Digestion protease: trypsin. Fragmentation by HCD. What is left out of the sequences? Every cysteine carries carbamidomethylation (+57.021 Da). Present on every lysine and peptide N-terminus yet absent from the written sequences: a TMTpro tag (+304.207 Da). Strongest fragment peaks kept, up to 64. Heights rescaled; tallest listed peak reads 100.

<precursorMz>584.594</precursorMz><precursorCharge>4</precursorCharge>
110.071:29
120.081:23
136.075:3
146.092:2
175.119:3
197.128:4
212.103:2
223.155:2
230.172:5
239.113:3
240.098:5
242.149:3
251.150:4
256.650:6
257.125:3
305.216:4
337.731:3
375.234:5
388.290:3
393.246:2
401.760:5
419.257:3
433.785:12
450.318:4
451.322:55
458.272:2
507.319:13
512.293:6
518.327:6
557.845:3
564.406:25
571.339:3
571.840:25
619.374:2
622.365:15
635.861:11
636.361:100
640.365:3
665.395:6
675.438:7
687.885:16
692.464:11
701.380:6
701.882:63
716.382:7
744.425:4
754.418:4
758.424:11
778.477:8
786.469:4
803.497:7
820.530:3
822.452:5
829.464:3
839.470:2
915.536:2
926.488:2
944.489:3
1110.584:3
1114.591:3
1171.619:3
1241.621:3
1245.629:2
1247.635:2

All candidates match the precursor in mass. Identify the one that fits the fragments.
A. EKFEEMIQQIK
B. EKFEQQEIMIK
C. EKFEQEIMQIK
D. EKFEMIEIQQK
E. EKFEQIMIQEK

Option A. Matches (b and y ions) = 11 for A, 6 for B, 8 for C, 6 for D and 5 for E.

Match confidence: very high, 99%
Marked peaks:
120.081: F immonium
242.149: int. IQ
257.125: int. QQ
305.216: cleaved tag
433.785: b2^2+
451.322: y1
507.319: b3^2+
564.406: y2
571.840: b4^2+
636.361: b5^2+
675.438: y3-NH3
692.464: y3
701.882: b6^2+
758.424: b7^2+
803.497: y4-NH3
820.530: y4
822.452: b8^2+